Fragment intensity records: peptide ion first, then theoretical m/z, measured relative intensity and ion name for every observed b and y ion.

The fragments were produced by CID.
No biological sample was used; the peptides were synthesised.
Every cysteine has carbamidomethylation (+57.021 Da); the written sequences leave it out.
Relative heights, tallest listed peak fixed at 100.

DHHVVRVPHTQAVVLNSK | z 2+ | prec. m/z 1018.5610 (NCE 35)
(348.1878 2) y3
(390.1520 1) b3
(461.2718 6) y4
(480.2797 1) y9(2+)
(489.2205 2) b4
(560.3402 6) y5
(588.2889 2) b5
(597.3355 1) y11(2+)
(653.8418 1) b11(2+)
(659.4086 3) y6
(689.3604 5) b12(2+)
(724.9202 1) y13(2+)
(730.4457 10) y7
(738.8946 13) b13(2+)
(744.3900 6) b6
(774.4545 2) y14(2+)
(788.4288 8) b14(2+)
(823.9886 3) y15(2+)
(843.4584 17) b7
(844.9708 11) b15(2+)
(858.5043 2) y8
(892.5181 15) y16(2+)
(901.9922 8) b16(2+)
(945.5083 12) b17(2+)
(959.5520 4) y9
(961.0475 100) y17(2+)
(1077.5701 4) b9
(1193.6637 10) y11
(1292.7321 3) y12
(1306.6763 2) b11
(1377.7135 1) b12
(1448.8333 4) y13
(1476.7819 9) b13
(1547.9016 2) y14
(1575.8502 9) b14
(1646.9701 1) y15
(1688.9343 2) b15

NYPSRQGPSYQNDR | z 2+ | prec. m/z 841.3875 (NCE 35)
(375.1663 4) b3
(404.1888 4) y3
(532.2474 7) y4
(610.7920 4) y10(2+)
(618.2994 18) b5
(695.3107 13) y5
(702.8344 31) y12(2+)
(746.3580 9) b6
(754.3317 2) b13(2+)
(782.3428 4) y6
(784.3660 20) y13(2+)
(803.3795 11) b7
(879.3955 22) y7
(936.4170 42) y8
(987.4643 7) b9
(1064.4756 29) y9
(1150.5276 9) b10
(1278.5862 7) b11
(1392.6292 4) b12
(1507.6560 100) b13

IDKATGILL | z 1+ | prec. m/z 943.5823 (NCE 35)
(357.2133 5) b3
(428.2504 10) b4
(516.3392 2) y5
(529.2980 8) b5
(586.3195 19) b6
(587.3763 4) y6
(699.4036 98) b7
(715.4713 15) y7
(812.4876 100) b8
(830.4982 5) y8

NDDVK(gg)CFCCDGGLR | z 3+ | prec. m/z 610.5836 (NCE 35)
(230.0771 13) b2
(339.1554 3) y6(2+)
(343.6588 1) b5(2+)
(345.1041 17) b3
(402.2459 8) y4
(419.1707 9) y7(2+)
(444.1725 16) b4
(492.7049 17) y8(2+)
(497.2084 3) b7(2+)
(517.2729 11) y5
(572.7203 41) y9(2+)
(577.2237 5) b8(2+)
(657.2390 2) b9(2+)
(677.3035 18) y6
(686.3104 9) b5
(693.7892 100) y10(2+)
(714.7525 3) b10(2+)
(743.3234 34) y11(2+)
(800.8369 82) y12(2+)
(828.3160 2) b13(2+)
(837.3342 9) y7
(846.3411 4) b6
(858.3503 14) y13(2+)
(984.4026 3) y8
(993.4095 3) b7
(1144.4332 2) y9

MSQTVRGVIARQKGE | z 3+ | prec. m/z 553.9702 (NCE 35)
(205.0819 2) y2
(219.0798 2) b2
(344.6905 1) y6(2+)
(401.2325 4) y7(2+)
(430.2263 2) b8(2+)
(448.1860 1) b4
(461.2354 3) y4
(479.2774 1) y9(2+)
(486.7684 2) b9(2+)
(522.2869 8) b10(2+)
(600.3375 4) b11(2+)
(606.8622 8) y11(2+)
(617.3365 2) y5
(657.3860 22) y12(2+)
(664.3668 10) b12(2+)
(688.3737 8) y6
(703.3556 2) b6
(721.4153 51) y13(2+)
(728.4143 34) b13(2+)
(756.9250 52) b14(2+)
(760.3770 3) b7
(764.9313 100) y14(2+)
(801.4577 8) y7
(859.4454 4) b8

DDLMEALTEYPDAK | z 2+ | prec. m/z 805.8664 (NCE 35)
(333.1768 4) y3
(344.1452 9) b3
(412.1953 3) y7(2+)
(430.2296 83) y4
(475.1857 6) b4
(593.2930 100) y5
(604.2283 13) b5
(634.2974 3) y11(2+)
(675.2654 23) b6
(690.8394 4) y12(2+)
(722.3356 43) y6
(748.3529 1) y13(2+)
(788.3495 80) b7
(823.3832 82) y7
(889.3972 29) b8
(936.4673 36) y8
(1007.5044 33) y9
(1018.4398 39) b9
(1136.5470 26) y10
(1181.5031 77) b10
(1267.5875 7) y11
(1278.5558 3) b11
(1393.5828 1) b12
(1464.6199 16) b13

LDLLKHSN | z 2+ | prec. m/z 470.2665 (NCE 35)
(220.0928 11) y2
(229.1183 21) b2
(299.6690 5) y5(2+)
(342.2024 30) b3
(356.2110 81) y6(2+)
(357.1517 38) y3
(360.7238 5) b6(2+)
(404.2398 37) b7(2+)
(413.7245 100) y7(2+)
(455.2864 14) b4
(485.2467 37) y4
(583.3813 3) b5
(598.3307 39) y5
(711.4148 33) y6
(720.4403 5) b6
(807.4723 8) b7
(826.4418 8) y7

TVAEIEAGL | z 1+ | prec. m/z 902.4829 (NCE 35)
(389.2031 1) y4
(401.2031 4) b4
(502.2871 5) y5
(514.2871 11) b5
(631.3297 4) y6
(643.3297 22) b6
(702.3668 12) y7
(714.3668 50) b7
(771.3883 100) b8

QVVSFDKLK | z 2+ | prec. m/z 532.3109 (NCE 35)
(228.1343 18) b2
(260.1969 7) y2
(327.2027 10) b3
(369.2133 12) y6(2+)
(388.2918 37) y3
(414.2347 3) b4
(418.7475 18) y7(2+)
(459.2582 7) b8(2+)
(468.2816 12) y8(2+)
(503.3188 17) y4
(561.3031 1) b5
(650.3872 18) y5
(676.3301 15) b6
(737.4192 59) y6
(804.4250 3) b7
(836.4876 100) y7
(917.5091 16) b8
(935.5560 64) y8

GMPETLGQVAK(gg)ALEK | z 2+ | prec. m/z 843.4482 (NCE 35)
(389.2395 3) y3
(460.2766 7) y4
(629.2963 4) b6
(636.3695 2) y11(2+)
(686.3178 1) b7
(702.4145 7) y5
(749.4172 100) y13(2+)
(770.3954 1) b14(2+)
(773.4516 12) y6
(814.3763 3) b8
(872.5200 6) y7
(913.4448 4) b9
(984.4819 3) b10
(1000.5786 5) y8
(1057.6000 25) y9
(1170.6841 7) y10
(1226.6198 6) b11
(1271.7318 5) y11
(1297.6569 2) b12
(1410.7410 3) b13
(1497.8271 1) y13
(1539.7836 2) b14

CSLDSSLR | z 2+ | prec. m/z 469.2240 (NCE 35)
(175.1190 9) y1
(231.6372 4) y4(2+)
(248.0699 40) b2
(288.2030 9) y2
(345.6927 4) y6(2+)
(361.1540 25) b3
(375.2350 18) y3
(389.2087 2) y7(2+)
(462.2671 44) y4
(476.1810 9) b4
(563.2130 2) b5
(577.2940 82) y5
(690.3781 100) y6
(777.4101 10) y7

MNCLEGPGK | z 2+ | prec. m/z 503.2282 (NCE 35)
(147.1128 2) y1
(204.1343 4) y2
(244.1292 2) y5(2+)
(246.0907 28) b2
(300.6712 3) y6(2+)
(301.1870 18) y3
(358.2085 74) y4
(380.6866 19) y7(2+)
(406.1213 33) b3
(437.7080 19) y8(2+)
(487.2511 48) y5
(519.2054 12) b4
(600.3351 41) y6
(648.2480 57) b5
(705.2695 7) b6
(760.3658 100) y7
(802.3222 1) b7
(859.3437 7) b8
(874.4088 42) y8